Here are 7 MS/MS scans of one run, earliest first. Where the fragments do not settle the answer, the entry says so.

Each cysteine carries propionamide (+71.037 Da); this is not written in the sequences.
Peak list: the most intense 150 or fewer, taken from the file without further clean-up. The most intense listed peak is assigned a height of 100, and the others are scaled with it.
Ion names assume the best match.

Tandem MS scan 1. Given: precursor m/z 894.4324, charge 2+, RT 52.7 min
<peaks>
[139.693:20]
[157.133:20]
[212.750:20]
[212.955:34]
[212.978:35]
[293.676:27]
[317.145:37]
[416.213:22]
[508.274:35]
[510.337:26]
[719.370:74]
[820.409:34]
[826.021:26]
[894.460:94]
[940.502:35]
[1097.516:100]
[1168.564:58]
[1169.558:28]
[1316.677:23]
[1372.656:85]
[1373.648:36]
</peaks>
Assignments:
y4	508.27
y6 +PN	719.37
y7 +T	820.41
y10 +GGY	1097.52
y11 +A	1168.56
y13 +GF	1372.66
b3 +STQ	317.15
b4 +V	416.21
y11+i	1169.56
y13+i	1373.65
Leading candidate: STQVGFAGGYTPNPTYK
Confidence: 90%
Calculated mass: 1786.8526 Da
Explained intensity: 59%
Protein match: Mitochondrial peptide methionine sulfoxide reductase (MSRA, P54149)
Location: 88-104
Organism: Bos taurus
Precursor neutral mass: 1786.850 Da

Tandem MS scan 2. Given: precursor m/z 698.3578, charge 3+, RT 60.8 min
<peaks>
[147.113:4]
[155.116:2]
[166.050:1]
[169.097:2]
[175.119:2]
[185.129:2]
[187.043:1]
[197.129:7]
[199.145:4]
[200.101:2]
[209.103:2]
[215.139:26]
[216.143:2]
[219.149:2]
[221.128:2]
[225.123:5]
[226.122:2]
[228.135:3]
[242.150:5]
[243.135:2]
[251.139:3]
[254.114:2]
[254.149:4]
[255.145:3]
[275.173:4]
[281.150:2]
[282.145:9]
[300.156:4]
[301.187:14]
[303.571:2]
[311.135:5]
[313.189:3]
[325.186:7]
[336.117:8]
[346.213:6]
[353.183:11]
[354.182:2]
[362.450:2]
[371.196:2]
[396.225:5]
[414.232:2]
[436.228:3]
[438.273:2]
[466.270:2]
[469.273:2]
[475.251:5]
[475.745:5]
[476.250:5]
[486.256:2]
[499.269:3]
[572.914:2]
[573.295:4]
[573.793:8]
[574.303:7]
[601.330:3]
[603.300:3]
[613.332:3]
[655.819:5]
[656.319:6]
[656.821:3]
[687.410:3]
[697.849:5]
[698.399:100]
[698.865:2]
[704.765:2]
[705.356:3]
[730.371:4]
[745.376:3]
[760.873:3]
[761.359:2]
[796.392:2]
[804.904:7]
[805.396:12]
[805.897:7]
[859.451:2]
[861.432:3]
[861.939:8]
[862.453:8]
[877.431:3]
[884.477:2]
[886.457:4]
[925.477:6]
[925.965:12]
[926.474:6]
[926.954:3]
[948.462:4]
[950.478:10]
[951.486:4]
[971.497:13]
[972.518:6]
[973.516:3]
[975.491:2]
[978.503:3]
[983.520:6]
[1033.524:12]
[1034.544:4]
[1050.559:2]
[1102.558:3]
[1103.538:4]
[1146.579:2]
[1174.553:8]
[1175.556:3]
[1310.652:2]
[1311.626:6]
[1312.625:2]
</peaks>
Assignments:
y1 +K	147.11
y3 +GA	275.17
y5 +AE	475.25
y7 +LV	687.41
y9 +GD	859.45
y11 +EN(deam)	1103.54
y12 +A	1174.55
y13 +H	1311.63
y13^2	656.32
y16^2 +AQV	805.40
y17^2 +I	861.94
y19^2 +GA	925.97
b2 +EI	243.14
b3 +G	300.16
b4 +A	371.20
y15-18^2	760.87
y15-17^2	761.36
y16-18^2	796.39
b2-18	225.12
b3-18	282.15
b4-18	353.18
b5-18	466.27
b10-18	972.52
b11-17	1102.56
a2	215.14
internal IGA	242.15
internal IAQ	313.19
a2+i	216.14
y13^2+i	656.82
y16^2+i	805.90
y19^2+i	926.47
b10-18+i	973.52
y12+i	1175.56
y13+i	1312.63
Leading candidate: EIGAIAQVHAEN(deam)GDLVAEGAK
Confidence: 90%
Calculated mass: 2092.0437 Da
Explained intensity: 34%
Protein match: Dihydropyrimidinase (DPYS, E1BFN6)
Location: 221-241
Organism: Bos taurus
Precursor neutral mass: 2092.052 Da

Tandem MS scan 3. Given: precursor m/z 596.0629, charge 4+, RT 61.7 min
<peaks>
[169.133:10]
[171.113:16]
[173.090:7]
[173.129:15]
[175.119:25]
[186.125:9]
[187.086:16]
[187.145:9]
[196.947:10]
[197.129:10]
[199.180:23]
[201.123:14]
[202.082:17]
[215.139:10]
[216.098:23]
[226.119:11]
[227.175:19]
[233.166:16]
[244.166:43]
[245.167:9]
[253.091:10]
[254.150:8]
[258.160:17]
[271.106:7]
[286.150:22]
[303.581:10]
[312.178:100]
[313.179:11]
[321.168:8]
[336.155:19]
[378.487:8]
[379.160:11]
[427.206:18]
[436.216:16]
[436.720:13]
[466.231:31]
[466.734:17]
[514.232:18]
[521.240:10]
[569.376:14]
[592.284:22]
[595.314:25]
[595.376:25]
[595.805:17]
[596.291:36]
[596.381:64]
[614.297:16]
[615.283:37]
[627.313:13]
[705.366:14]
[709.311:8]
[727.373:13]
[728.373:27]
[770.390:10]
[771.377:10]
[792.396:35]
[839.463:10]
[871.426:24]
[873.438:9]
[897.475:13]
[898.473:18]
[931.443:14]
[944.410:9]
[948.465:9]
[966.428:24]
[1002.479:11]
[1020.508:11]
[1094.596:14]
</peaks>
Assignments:
y1 +R	175.12
y2 +H	312.18
y3 +N(deam)	427.21
y4 +S	514.23
y5 +T	615.28
y6 +L	728.37
y8 +GI	898.47
y10 +PV	1094.60
b2 +VW	286.15
a2	258.16
internal PVG	254.15
y2+i	313.18
Leading candidate: VWNSSLQTNKEPVGILTSN(deam)HR
Confidence: 90%
Calculated mass: 2380.2135 Da
Explained intensity: 26%
Protein match: Carnitine O-acetyltransferase (CRAT, Q08DN5)
Location: 236-256
Organism: Bos taurus
Precursor neutral mass: 2380.222 Da

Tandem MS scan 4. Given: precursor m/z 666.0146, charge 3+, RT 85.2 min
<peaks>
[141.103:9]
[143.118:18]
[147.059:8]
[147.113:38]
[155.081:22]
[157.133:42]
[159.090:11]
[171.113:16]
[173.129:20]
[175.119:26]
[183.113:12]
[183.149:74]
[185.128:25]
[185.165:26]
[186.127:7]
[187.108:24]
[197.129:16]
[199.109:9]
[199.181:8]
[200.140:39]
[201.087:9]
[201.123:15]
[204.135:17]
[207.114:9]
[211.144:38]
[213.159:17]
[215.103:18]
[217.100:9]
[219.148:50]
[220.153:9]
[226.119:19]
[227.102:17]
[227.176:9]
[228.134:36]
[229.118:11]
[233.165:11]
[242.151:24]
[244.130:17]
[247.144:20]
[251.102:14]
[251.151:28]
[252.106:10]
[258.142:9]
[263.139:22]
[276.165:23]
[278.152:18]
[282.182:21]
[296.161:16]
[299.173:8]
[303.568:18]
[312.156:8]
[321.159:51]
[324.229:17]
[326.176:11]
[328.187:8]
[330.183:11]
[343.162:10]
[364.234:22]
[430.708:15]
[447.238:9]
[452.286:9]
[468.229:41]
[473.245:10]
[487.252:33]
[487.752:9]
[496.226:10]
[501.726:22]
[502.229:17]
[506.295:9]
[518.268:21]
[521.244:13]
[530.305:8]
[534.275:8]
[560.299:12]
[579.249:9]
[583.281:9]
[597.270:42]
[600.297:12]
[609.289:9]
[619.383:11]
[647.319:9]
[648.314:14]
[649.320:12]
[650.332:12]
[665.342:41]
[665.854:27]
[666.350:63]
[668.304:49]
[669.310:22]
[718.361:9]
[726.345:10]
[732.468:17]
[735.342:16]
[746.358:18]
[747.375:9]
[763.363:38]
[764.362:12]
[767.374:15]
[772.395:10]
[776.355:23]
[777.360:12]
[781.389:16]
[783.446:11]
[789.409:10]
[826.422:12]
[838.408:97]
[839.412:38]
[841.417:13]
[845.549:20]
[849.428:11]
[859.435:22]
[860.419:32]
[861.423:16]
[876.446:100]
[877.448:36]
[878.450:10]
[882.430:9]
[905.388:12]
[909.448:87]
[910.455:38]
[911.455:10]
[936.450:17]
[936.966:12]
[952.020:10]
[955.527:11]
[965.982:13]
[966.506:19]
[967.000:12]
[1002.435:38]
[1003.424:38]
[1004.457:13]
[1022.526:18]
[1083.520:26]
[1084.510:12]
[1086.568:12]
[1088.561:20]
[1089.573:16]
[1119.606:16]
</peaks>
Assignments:
y1 +K	147.11
y2 +C	321.16
y3 +F	468.23
y4 +E	597.27
y5 +A	668.30
y6 +L	781.39
y7 +G	838.41
y8 +A	909.45
y9 +I	1022.53
y10 +P	1119.61
y10^2	560.30
b2 +NL	228.13
b3 +D	343.16
b5 +KE	600.30
b6 +Y	763.36
b7 +L	876.45
b8^2 +P	487.25
b9 +I	1086.57
y4-18	579.25
b5-17	583.28
a2	200.14
internal IAG	242.15
internal PIA	282.18
internal LPI	324.23
internal PIAGL	452.29
b8^2+i	487.75
y5+i	669.31
b6+i	764.36
y7+i	839.41
b7+i	877.45
b7+2i	878.45
y8+i	910.46
y8+2i	911.46
Leading candidate: NLDKEYLPIAGLAEFCK picked at isotope +1
Confidence: 99%
Calculated mass: 1994.0183 Da
Explained intensity: 36%
Precursor neutral mass: 1995.022 Da (M+1 peak)

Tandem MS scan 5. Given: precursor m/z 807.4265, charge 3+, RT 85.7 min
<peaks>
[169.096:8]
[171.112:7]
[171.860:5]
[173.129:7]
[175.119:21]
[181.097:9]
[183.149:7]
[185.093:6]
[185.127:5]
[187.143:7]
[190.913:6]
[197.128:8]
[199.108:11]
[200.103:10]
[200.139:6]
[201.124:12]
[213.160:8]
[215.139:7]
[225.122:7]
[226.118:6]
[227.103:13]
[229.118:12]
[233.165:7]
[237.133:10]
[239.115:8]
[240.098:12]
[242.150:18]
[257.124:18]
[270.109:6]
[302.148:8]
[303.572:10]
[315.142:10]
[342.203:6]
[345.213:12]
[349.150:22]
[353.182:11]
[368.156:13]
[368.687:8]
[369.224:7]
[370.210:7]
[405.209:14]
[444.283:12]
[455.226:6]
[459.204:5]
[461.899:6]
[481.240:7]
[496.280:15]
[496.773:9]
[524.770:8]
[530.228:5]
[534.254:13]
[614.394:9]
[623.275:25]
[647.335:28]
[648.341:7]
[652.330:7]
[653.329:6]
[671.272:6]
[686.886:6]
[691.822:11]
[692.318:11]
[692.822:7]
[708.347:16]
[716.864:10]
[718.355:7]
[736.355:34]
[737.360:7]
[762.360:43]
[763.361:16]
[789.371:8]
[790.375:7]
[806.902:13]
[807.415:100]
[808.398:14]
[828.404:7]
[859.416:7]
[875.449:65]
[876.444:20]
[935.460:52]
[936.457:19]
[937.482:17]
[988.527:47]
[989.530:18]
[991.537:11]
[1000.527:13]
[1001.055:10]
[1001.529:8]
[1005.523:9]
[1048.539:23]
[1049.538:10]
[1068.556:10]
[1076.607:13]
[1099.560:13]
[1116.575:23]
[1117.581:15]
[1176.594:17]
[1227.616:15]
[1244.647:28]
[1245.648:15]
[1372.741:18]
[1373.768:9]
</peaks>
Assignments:
y1 +R	175.12
y3 +TE	405.21
y4 +E	534.25
y5 +L	647.34
y6 +D	762.36
y7 +L	875.45
y8 +L	988.53
y9 +Q	1116.58
y10 +Q	1244.65
b2 +VH	237.13
b5 +EEQ	623.28
b6 +L	736.36
b6^2	368.69
b8 +AQ	935.46
b9 +L	1048.54
b9^2	524.77
b10 +Q	1176.59
b12^2 +QQ	716.86
y9-17	1099.56
y10-17	1227.62
b6-18	718.36
b12-17^2	708.35
parent^3	807.42
internal LA	185.13
internal AQ	200.10
internal LD-28	201.12
internal LD	229.12
internal QL	242.15
internal QQ	257.12
internal LLD	342.20
internal QLQ	370.21
internal DLET	459.20
y5+i	648.34
b6+i	737.36
y6+i	763.36
b8+i	936.46
y8+i	989.53
b9+i	1049.54
y9+i	1117.58
y10+i	1245.65
Leading candidate: VHEEQLAQLQQQLLDLETER
Confidence: 90%
Calculated mass: 2419.2343 Da
Explained intensity: 59%
Protein match: Golgin A4 (GOLGA4, A0A3Q1N365)
Location: 864-883
Organism: Bos taurus
Precursor neutral mass: 2419.258 Da

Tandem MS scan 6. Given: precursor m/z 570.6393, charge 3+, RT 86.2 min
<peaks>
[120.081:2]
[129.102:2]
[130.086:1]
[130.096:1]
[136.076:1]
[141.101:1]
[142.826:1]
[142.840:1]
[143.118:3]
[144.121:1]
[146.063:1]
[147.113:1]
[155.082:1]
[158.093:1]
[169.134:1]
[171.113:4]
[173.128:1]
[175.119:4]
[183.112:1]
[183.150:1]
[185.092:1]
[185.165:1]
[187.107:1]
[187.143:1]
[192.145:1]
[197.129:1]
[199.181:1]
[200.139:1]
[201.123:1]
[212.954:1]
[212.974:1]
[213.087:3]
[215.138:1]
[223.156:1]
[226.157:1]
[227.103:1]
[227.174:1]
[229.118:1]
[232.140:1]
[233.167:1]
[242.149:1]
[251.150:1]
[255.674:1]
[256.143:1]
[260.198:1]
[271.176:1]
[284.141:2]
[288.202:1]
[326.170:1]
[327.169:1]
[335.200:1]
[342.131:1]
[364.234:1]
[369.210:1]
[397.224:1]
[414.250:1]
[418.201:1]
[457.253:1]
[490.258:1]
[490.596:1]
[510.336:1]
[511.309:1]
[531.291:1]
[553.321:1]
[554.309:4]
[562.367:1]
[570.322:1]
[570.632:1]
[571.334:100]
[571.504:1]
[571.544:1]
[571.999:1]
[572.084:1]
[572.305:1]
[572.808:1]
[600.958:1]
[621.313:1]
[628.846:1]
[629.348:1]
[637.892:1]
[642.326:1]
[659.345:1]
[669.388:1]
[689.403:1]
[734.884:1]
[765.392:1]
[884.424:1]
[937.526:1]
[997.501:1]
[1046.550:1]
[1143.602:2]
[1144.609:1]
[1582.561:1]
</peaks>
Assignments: none made
Leading candidate: unidentified
Precursor neutral mass: 1708.896 Da

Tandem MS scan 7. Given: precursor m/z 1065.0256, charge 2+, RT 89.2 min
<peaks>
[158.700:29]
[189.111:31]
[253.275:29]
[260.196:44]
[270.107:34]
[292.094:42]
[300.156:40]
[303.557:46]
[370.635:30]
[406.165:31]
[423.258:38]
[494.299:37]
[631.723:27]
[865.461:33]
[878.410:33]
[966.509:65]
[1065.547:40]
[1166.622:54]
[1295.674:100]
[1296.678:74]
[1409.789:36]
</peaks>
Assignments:
y2 +LK	260.20
y3 +Y	423.26
y4 +A	494.30
y7 +EEL	865.46
y8 +T	966.51
y10 +SL	1166.62
y11 +E	1295.67
y11+i	1296.68
Leading candidate: TDLEMQ(deam)IESLTEELAYLK picked at isotope +2
Confidence: 50%
Not ruled out: SDLEM(ox)QIESLTEELAYLK picked at isotope +1 (35%); TDLEMQIESLTEELAYLK picked at isotope +3 (5%)
Precursor neutral mass: 2128.037 Da (M+2 peak)

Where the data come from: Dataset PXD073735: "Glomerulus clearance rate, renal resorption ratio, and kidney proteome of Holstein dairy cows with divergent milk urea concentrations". The biological material was derived from Bos taurus. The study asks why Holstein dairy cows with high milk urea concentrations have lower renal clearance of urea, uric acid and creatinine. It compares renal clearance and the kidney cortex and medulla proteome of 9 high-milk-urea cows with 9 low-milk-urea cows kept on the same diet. Proteolytic enzyme: trypsin. The instrument used was Q Exactive HF.